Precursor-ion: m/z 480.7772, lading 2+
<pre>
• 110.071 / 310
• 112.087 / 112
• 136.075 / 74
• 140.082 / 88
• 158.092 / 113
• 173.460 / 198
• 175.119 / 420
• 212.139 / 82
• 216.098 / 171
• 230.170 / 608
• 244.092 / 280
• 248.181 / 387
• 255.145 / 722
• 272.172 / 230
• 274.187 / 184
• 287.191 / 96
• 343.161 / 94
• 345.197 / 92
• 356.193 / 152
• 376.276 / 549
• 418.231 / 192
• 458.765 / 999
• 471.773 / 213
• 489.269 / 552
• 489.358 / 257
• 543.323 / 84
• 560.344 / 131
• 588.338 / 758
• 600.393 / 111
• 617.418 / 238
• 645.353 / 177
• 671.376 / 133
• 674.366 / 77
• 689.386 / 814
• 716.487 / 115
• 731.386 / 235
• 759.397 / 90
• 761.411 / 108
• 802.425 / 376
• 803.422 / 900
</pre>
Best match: [TMT6plex]-GMAVTPR
Certainty: 0.99
Formula: C38[13C]4H74N11[15N]O11S
Error: -2.8 ppm
Source protein: Ethanolamine kinase 2 (ETNK2, Q9NVF9)
Residues: 318-324
Protein's organism: Homo sapiens
Stretches of unproven order: none
Ion assignments: 175.119 (y1) | 272.172 (y2) | 543.323 (y5) | 674.366 (y6) | 287.191 (b1) | 418.231 (b2) | 489.269 (b3) | 588.338 (b4) | 689.386 (b5) | 158.092 (y1-17) | 255.145 (y2-17) | 356.193 (y3-17) | 671.376 (b5-18) | 560.344 (a4) | 471.773 (parent-18(2+)) | 112.087 (immonium R-17) | 230.170 (whole tag)

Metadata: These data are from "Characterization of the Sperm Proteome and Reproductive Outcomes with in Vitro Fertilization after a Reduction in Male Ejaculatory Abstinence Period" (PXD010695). Species of origin: Homo sapiens. The study asks why semen from a short ejaculatory abstinence gives better sperm quality and IVF outcomes. Normal men gave a semen sample after 3–7 days of abstinence and a second one after 1–3 hours, and sperm proteomes and protein lysine modifications were compared between the two abstinence periods. Recorded for this sample: material: sperm from semen; clinical group: normal. Digestion: trypsin. The instrument in this experiment was Orbitrap Fusion; ions were fragmented by HCD.